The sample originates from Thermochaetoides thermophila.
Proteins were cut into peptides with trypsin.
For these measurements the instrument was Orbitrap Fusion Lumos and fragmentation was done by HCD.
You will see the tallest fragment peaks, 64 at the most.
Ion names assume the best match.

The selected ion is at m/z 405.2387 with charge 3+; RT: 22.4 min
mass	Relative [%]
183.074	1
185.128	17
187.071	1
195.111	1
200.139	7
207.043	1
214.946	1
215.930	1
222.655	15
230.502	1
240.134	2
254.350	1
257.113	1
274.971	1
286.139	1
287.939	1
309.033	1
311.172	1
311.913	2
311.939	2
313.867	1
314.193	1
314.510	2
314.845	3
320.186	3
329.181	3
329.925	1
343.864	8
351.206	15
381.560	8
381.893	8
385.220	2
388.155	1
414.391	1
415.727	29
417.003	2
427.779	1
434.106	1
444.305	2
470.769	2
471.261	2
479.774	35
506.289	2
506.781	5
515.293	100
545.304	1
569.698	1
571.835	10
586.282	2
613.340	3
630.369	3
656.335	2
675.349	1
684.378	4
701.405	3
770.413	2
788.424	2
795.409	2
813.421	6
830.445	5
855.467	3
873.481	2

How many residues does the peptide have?
Residue count: 11.

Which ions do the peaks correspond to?
y3+ +LRR (444.305) | y3++ (222.655) | y5+ +GE (630.369) | y6+ +A (701.405) | y6++ (351.206) | y7+ +E (830.445) | y7++ (415.727) | y8++ +K (479.774) | y8+++ (320.186) | y9++ +A (515.293) | y9+++ (343.864) | y10++ +L (571.835) | y10+++ (381.560) | b2+ +AL (185.128) | y2-NH3+ (314.193) | y5-NH3+ (613.340) | y6-NH3+ (684.378) | y7-NH3+ (813.421) | y8-H2O++ (470.769) | y8-NH3++ (471.261) | y9-H2O++ (506.289) | y9-NH3++ (506.781) | internal-GE (187.071) | internal-AK (200.139) | internal-AKE-H2O (311.172) | internal-AKE (329.181) | y10+++ M+1 (381.893)

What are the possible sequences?
ALAKEAGELRR
Certainty: very strong